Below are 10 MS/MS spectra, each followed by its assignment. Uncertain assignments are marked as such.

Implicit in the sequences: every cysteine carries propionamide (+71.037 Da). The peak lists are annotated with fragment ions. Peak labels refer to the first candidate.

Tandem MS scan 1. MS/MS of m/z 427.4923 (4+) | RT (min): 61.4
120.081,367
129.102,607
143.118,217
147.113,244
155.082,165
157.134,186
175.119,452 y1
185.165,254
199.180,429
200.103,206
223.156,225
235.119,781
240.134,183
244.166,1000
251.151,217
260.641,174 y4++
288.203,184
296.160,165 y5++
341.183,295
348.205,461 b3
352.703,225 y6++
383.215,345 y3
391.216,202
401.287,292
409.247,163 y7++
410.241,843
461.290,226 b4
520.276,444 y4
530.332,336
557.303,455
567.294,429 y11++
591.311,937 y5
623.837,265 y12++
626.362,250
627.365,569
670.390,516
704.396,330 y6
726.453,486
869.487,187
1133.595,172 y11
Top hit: LPHIIGGSDLIAHHAR
Match confidence: high
Intensity explained: 33%; From protein: Nibrin (NBN, O60934)

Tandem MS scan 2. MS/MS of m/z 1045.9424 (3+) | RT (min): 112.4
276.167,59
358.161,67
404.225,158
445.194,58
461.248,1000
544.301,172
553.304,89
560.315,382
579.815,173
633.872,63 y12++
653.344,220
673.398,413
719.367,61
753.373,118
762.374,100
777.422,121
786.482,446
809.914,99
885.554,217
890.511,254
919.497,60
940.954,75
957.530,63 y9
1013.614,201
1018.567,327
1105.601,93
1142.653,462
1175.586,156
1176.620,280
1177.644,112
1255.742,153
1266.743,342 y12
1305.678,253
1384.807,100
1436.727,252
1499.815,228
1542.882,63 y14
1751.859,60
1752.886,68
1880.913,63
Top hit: FAPVLINAAEIIIDIYLPVIGQSPVVDKK
Match confidence: low

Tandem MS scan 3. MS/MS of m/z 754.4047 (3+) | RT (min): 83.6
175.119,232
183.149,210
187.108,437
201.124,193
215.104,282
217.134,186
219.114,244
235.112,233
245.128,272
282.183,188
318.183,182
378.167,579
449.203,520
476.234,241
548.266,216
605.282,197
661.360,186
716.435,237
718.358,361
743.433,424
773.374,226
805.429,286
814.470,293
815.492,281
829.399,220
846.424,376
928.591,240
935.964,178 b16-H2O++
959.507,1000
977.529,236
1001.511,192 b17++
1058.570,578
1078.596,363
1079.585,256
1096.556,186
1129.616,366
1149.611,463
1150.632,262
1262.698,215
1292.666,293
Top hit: EREENVKADVFHAYLSLLK
Match confidence: low

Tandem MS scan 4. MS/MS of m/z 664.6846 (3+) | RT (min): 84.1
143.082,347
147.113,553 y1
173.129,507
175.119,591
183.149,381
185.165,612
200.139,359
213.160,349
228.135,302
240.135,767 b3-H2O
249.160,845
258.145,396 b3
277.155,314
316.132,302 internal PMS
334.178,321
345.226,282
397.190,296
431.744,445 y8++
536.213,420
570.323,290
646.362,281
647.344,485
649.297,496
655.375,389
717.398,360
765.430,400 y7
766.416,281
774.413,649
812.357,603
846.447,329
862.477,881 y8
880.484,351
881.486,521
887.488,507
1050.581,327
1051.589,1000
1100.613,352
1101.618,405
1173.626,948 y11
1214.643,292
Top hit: GSIFPMSVPDVPPSIHPSK
Match confidence: fairly high
Intensity explained: 25%; From protein: Inositol 1,4,5-trisphosphate-gated calcium channel ITPR2 (ITPR2, Q14571)

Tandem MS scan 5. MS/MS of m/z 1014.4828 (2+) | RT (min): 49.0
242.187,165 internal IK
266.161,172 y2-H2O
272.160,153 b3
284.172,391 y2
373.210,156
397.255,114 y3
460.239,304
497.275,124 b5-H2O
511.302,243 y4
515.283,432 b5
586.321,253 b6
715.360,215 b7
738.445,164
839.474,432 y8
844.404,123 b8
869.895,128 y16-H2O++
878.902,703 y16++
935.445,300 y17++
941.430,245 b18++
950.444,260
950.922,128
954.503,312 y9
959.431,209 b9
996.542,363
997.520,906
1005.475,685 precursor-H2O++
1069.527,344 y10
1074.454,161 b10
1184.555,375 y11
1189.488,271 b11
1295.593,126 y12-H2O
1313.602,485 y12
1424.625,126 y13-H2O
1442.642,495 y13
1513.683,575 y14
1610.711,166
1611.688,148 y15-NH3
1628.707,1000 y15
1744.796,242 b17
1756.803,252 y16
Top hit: SAIKDAEEDDDTGGINLHK
Match confidence: high
Intensity explained: 80%; From protein: Probable ATP-dependent RNA helicase DDX10 (DDX10, Q13206)

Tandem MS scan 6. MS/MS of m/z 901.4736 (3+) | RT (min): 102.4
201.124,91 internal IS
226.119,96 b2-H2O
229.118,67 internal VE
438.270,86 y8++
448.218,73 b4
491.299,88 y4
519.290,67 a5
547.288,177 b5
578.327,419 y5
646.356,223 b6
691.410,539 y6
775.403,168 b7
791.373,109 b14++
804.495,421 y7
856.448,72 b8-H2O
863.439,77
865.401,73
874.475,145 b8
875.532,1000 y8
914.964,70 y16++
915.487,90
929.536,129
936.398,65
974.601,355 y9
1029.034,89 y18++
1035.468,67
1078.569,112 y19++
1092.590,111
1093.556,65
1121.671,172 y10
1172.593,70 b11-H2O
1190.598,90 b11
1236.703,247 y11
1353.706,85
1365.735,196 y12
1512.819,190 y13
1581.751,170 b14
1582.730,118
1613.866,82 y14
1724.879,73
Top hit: DKGFVVEVNTTFEDFVAIISSTKR
Match confidence: high
Intensity explained: 86%; From protein: Pre-mRNA-processing factor 40 homolog A (PRPF40A, O75400)

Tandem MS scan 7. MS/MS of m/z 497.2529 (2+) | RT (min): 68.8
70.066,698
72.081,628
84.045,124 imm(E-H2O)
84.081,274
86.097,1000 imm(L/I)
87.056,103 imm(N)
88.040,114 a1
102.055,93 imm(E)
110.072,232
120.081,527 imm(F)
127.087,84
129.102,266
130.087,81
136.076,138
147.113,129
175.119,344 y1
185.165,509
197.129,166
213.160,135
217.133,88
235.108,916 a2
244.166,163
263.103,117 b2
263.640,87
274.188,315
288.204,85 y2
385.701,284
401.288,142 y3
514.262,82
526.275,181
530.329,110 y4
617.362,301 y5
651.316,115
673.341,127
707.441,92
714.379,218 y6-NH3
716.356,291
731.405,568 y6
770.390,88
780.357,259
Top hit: DFNSELLR
Match confidence: high
Intensity explained: 46%; From protein: Mediator of RNA polymerase II transcription subunit 17 (MED17, Q9NVC6)

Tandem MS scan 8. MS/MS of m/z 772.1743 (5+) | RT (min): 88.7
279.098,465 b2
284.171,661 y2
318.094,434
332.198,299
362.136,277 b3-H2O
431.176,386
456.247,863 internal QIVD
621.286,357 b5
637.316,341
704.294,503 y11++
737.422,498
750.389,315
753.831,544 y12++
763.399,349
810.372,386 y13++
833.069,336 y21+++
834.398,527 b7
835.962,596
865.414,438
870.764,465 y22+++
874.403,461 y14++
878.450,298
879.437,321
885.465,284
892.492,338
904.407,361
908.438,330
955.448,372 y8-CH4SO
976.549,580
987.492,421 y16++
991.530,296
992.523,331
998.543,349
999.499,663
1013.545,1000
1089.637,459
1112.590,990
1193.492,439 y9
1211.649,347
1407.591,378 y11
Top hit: DYTQINVGNLELSANHNILQIVDVCM[Oxidation]ESEKDHK
Match confidence: fairly high
Intensity explained: 41%; From protein: Probable ATP-dependent RNA helicase DDX17 (DDX17, Q92841)

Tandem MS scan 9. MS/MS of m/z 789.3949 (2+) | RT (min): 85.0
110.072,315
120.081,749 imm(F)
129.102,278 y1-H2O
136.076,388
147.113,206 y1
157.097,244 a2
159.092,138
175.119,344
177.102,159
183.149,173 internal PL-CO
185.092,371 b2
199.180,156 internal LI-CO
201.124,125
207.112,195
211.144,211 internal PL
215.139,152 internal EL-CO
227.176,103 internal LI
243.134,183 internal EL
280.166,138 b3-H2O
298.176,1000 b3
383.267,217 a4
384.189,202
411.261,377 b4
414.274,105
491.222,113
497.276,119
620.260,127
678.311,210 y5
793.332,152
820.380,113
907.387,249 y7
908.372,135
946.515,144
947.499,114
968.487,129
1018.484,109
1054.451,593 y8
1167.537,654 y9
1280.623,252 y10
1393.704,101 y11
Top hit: SPLIIFNDCELDK
Match confidence: high
Intensity explained: 67%; From protein: Mitochondrial 10-formyltetrahydrofolate dehydrogenase (ALDH1L2, Q3SY69)

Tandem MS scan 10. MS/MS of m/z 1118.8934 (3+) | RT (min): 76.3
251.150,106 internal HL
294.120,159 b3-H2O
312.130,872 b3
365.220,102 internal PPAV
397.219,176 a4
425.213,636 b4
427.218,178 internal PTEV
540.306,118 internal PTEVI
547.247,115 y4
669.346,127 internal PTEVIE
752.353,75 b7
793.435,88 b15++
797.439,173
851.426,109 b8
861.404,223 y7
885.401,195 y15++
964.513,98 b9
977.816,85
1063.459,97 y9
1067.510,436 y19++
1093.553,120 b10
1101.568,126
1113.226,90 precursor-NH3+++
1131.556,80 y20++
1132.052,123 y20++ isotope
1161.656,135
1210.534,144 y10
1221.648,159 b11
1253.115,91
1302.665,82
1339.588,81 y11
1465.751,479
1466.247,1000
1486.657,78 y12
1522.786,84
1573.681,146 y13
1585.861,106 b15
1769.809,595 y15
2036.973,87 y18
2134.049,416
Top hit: SSHLPTEVIEKPPAVPVSFEFSDAKDENER
Match confidence: high
Intensity explained: 68%; From protein: Microtubule-associated protein 1B (MAP1B, P46821)

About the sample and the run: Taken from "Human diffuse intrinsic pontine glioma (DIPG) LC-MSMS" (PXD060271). The analysed material came from Homo sapiens. The study examines how H3.3K27M oncohistones drive CREB5/ID1 expression to sustain stem-like states in diffuse intrinsic pontine glioma (DIPG) cells, and how CREB5 works with the chromatin remodeler BRG1. This dataset is an anti-Flag immunoprecipitation mass spectrometry experiment in DIPG cells, comparing a Flag-tagged bait with an empty vector control. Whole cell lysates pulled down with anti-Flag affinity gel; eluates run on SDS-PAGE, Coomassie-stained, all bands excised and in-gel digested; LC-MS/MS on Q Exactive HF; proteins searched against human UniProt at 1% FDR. Digestion protease: trypsin. Spectra were acquired by HCD fragmentation; the instrument was Q Exactive HF.